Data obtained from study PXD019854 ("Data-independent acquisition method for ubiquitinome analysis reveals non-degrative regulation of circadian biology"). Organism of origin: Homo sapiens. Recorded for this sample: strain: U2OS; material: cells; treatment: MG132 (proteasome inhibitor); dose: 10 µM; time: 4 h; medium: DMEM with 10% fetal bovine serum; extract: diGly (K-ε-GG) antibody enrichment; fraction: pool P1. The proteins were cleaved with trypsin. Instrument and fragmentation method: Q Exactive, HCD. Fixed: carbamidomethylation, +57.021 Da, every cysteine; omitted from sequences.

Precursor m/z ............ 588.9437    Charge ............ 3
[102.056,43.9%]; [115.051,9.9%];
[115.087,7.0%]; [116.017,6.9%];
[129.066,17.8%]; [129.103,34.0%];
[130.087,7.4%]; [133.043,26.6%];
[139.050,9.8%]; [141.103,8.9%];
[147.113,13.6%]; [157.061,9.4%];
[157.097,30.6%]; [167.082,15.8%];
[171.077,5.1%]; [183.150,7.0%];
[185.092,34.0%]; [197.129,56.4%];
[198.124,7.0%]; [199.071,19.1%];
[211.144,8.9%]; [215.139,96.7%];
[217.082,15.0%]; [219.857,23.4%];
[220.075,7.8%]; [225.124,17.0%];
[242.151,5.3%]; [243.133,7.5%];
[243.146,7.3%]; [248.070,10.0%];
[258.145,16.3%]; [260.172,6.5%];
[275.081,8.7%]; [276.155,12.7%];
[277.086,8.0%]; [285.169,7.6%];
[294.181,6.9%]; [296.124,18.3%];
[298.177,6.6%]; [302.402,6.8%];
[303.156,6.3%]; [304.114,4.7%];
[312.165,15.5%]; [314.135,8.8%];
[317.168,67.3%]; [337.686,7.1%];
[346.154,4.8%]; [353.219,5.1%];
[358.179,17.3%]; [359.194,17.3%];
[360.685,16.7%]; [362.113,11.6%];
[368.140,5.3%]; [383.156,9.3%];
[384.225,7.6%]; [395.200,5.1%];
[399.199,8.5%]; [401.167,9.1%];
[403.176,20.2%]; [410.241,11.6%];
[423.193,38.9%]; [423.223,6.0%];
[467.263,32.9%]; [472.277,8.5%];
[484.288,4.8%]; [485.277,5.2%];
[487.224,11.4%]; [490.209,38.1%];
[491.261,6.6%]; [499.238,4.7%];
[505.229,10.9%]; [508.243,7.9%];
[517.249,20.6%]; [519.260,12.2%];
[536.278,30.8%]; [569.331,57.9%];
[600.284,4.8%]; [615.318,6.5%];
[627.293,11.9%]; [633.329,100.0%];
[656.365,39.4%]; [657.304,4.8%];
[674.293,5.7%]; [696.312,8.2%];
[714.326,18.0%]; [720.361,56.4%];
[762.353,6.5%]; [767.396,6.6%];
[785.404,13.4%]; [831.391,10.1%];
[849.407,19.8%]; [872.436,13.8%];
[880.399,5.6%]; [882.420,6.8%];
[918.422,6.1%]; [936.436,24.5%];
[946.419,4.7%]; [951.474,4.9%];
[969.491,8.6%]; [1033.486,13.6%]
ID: EIK(gg)CSPSESPLM(ox)EK
Probability correct: 99%
Elemental formula: C72H121N19O28S2 | Calculated mass: 1763.8070 Da | Share of listed intensity explained: 75% | Cleavages seen: 11 of 13 | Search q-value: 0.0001 | Protein's organism: Homo sapiens
Fragment matches: 102.06: a1; 129.10: y1-H2O; 130.09: y1-NH3; 133.04: imm(C(cam)); 147.11: y1; 157.10: internal-SP-CO; 167.08: internal-SP-H2O; 183.15: internal-PL-CO; 185.09: internal-SP; 199.07: internal-SE-H2O; 211.14: internal-PL; 215.14: a2; 217.08: internal-SE; 220.08: internal-CS-CO; 225.12: b2-H2O; 243.13: b2; 248.07: internal-CS; 258.15: y2-H2O; 276.16: y2; 277.09: internal-M(ox)E; 285.17: y5-CH4SO++; 296.12: internal-PSE-H2O; 298.18: internal-SPL; 304.11: internal-SES; 314.14: internal-PSE; 317.17: y5++; 358.18: internal-PLM(ox); 359.19: y3-CH4SO; 360.69: y6++; 401.17: internal-SPSE; 403.18: internal-K(gg)C; 423.19: y3; 467.26: b3-H2O; 472.28: y4-CH4SO; 485.28: b3; 487.22: internal-PLM(ox)E; 490.21: internal-K(gg)CS; 508.24: y9-H2O++; 517.25: y9++; 536.28: y4; 569.33: y5-CH4SO; 615.32: y5-H2O; 627.29: b4-H2O; 633.33: y5; 656.37: y6-CH4SO; 714.33: b5-H2O; 720.36: y6; 785.40: y7-CH4SO; 831.39: y7-H2O; 849.41: y7; 872.44: y8-CH4SO; 918.42: y8-H2O; 936.44: y8; 969.49: y9-CH4SO; 1033.49: y9